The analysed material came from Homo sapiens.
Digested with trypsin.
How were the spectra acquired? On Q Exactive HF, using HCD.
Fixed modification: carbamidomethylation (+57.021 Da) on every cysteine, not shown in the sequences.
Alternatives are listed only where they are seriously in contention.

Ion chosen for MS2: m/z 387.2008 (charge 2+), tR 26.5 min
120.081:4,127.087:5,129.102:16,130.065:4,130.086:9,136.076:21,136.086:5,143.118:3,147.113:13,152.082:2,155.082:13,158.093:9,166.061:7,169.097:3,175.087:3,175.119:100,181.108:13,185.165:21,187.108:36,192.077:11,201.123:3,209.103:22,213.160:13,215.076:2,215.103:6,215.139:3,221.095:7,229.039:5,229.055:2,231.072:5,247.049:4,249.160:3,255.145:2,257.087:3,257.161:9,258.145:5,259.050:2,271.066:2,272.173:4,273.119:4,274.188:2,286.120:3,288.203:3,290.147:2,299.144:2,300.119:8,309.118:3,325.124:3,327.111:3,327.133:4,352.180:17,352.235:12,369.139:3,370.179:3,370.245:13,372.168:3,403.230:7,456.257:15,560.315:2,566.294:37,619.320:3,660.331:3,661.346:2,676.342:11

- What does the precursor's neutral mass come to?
  772.387 Da, the result of (m/z minus 1.00728) times 2.

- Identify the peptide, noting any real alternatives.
  PGYPSPR [0.95]

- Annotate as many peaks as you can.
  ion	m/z
a2	127.087
Y immonium	136.076
b2	155.082
y1-NH3	158.093
y1	175.119
y2-NH3	255.145
y2	272.173
a3	290.147
y4	456.257
y5	619.320
y6	676.342

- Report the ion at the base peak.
  m/z 175.119 = y1; the last residue (R), charge 1+.

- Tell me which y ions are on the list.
  y1, y2, y4, y5 and y6.

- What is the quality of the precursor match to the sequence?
  Referenced to the computed m/z of 387.2007, the error is +0.3 ppm.

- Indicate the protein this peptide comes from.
  Focal adhesion kinase 1 (PTK2, Q05397), residues 718 to 724.